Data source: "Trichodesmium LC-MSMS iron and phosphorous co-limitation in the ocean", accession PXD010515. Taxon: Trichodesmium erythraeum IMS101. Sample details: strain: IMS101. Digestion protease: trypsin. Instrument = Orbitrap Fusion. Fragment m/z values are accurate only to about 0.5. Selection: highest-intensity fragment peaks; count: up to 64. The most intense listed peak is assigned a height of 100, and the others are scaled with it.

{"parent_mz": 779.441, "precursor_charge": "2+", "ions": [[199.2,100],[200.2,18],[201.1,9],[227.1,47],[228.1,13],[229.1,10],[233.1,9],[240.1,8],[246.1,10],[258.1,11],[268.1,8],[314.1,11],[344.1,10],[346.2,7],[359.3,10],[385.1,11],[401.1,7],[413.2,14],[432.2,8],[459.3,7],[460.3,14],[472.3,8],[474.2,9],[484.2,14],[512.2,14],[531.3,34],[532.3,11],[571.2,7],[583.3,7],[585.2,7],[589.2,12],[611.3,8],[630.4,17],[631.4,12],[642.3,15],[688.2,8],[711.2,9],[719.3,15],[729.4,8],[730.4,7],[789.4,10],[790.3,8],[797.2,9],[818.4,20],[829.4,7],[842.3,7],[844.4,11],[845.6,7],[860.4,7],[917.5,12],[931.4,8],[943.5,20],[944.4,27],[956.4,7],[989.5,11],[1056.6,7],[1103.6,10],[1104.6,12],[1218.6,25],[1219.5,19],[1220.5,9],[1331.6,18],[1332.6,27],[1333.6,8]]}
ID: IIIDDGSDVVATLVK [secure]
Molecular formula: C69H120N16O24; Calculated mass: 1556.8661 Da; Backbone bonds with an ion: 11 of 14; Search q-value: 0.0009; From protein: Adenosylhomocysteinase (ahcY, Q111K6); Position in protein: 128-142; Organism: Trichodesmium erythraeum
Ions assigned: a(2) at 199.2, b(2) at 227.1, y(2) at 246.1, y(3) at 359.3, y(4) at 460.3, y(5) at 531.3, y(5) iso1 at 532.3, y(6) at 630.4, y(7) at 729.4, b(8) at 829.4, y(8) at 844.4, y(8) iso1 at 845.6, y(9) at 931.4, y(11) at 1103.6, y(12) at 1218.6, y(12) iso1 at 1219.5, y(13) at 1331.6